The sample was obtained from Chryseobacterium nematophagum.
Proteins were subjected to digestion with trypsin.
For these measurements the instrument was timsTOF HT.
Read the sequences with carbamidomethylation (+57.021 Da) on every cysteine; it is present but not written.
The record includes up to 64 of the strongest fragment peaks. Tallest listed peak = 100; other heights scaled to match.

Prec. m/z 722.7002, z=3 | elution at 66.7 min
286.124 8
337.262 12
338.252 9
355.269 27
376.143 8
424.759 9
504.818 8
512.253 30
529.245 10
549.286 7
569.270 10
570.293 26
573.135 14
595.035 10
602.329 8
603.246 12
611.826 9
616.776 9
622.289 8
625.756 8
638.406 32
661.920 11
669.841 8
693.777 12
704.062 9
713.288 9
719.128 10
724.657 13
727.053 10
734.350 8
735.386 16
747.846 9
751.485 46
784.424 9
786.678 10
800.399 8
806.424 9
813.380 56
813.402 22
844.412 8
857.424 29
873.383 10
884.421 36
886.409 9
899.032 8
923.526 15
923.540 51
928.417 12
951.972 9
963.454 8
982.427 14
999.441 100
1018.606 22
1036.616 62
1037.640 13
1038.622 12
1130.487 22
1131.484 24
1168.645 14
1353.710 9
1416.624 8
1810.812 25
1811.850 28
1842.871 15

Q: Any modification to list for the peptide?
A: Nope.

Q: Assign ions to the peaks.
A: {"337.262": "b3-H2O", "355.269": "b3", "424.759": "b7-H2O++", "512.253": "PWID internal", "569.270": "PWIDG internal", "570.293": "y4", "622.289": "y10++", "638.406": "b5", "751.485": "b6", "813.380": "y6", "884.421": "y7", "923.540": "b8", "982.427": "y8-NH3", "999.441": "y8", "1018.606": "b9-H2O", "1036.616": "b9", "1130.487": "y9", "1131.484": "y9 13C", "1353.710": "b12", "1811.850": "y15"}

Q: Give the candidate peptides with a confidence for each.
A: KLLPWIDGLMDANEEFFK (99%)